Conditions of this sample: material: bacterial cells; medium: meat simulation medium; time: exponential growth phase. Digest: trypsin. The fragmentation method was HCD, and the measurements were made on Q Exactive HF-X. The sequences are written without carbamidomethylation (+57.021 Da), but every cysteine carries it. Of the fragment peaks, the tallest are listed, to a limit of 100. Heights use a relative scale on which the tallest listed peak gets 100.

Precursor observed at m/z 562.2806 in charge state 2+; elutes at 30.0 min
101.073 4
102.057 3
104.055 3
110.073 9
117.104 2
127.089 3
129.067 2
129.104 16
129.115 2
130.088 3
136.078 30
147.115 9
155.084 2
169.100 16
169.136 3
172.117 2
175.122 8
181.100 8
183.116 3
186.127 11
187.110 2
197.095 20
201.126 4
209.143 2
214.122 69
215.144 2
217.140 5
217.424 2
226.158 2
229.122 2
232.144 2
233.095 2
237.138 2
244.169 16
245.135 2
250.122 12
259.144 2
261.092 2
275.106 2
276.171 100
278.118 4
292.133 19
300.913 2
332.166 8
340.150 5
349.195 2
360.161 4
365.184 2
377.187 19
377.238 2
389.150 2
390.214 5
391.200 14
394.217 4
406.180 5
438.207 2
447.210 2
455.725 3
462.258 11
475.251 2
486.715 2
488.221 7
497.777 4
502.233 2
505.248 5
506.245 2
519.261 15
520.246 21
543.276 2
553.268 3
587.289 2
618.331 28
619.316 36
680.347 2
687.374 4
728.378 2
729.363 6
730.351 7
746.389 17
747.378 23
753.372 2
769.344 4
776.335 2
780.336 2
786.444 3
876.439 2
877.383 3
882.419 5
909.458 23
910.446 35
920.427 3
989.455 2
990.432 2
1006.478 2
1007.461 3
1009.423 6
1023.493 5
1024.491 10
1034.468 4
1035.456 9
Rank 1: VNYQVEN[Deamidated]TR
Match confidence: very high, 99%
Modifications: deamidation on N7
Elemental formula: C47H74N14O18
Theoretical neutral mass: 1122.5306 Da
Intensity explained: 61%
Bond coverage: 8 of 8
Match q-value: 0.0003
Neutral mass: 1122.547 Da
Fragment annotation: 101.073 imm. Q, 102.057 imm. E, 129.115 imm. R, 136.078 imm. Y, 175.122 y1, 186.127 a2, 197.095 b2-NH3, 201.126 internal VE-CO, 214.122 b2, 229.122 internal VE, 250.122 internal NY-CO, 259.144 y2-NH3, 276.171 y2, 278.118 internal NY, 292.133 internal YQ, 349.195 a3, 360.161 b3-NH3, 365.184 y6-H2O 2+, 377.187 b3, 391.200 y3, 406.180 internal NYQ, 447.210 y7-NH3 2+, 455.725 y7 2+, 488.221 b4-NH3, 502.233 y4-H2O, 505.248 b4, 520.246 y4, 587.289 b5-NH3, 619.316 y5, 729.363 y6-H2O, 730.351 y6-NH3, 747.378 y6, 910.446 y7, 1006.478 y8-H2O, 1007.461 y8-NH3, 1024.491 y8